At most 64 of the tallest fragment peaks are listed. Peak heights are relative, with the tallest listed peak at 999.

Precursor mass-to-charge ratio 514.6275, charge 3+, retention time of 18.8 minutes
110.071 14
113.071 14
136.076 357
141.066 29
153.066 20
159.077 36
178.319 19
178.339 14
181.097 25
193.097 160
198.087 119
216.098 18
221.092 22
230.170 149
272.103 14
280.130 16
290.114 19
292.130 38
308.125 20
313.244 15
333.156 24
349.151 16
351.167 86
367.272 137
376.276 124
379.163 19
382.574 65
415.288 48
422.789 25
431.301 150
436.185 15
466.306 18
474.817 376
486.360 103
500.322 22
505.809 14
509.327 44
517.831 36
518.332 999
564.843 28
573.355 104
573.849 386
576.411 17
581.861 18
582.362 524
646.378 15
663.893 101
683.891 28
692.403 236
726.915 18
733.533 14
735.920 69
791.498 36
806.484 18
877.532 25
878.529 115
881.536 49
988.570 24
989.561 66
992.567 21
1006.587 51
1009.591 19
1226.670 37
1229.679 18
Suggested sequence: ASGYQSSQK[+229.1629]K[+229.1629]
ID confidence: almost certain
Other contenders: none in contention
Formula: C61[13C]8H114N16[15N]2O21
Precursor mass error: -0.5 ppm
Share of listed intensity explained: 81%
Backbone bonds with an ion: 9 of 9
Order not shown by the fragments: none
What each peak is: 376.276 y1 | 733.533 y2 | 367.272 y2++ | 431.301 y3++ | 474.817 y4++ | 518.332 y5++ | 582.362 y6++ | 663.893 y7++ | 692.403 y8++ | 735.920 y9++ | 159.077 b2 | 216.098 b3 | 379.163 b4 | 422.789 y3-NH3++ | 466.306 y4-NH3++ | 509.327 y5-H2O++ | 573.355 y6-H2O++ | 573.849 y6-NH3++ | 683.891 y8-NH3++ | 726.915 y9-H2O++ | 141.066 b2-H2O | 198.087 b3-H2O | 351.167 a4 | 193.097 int. GY-CO | 221.092 int. GY | 290.114 int. SGY-H2O | 292.130 int. YQ | 308.125 int. SGY | 349.151 int. GYQ | 436.185 int. SGYQ | 136.076 imm Y | 230.170 cleaved tag

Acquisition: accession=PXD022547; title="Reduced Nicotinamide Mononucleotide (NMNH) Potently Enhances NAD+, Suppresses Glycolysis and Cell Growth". The biological source of the sample is Homo sapiens. Sample conditions: material: cultured cells. The enzyme used for digestion was trypsin. Recorded with HCD fragmentation (instrument: Orbitrap Fusion Lumos).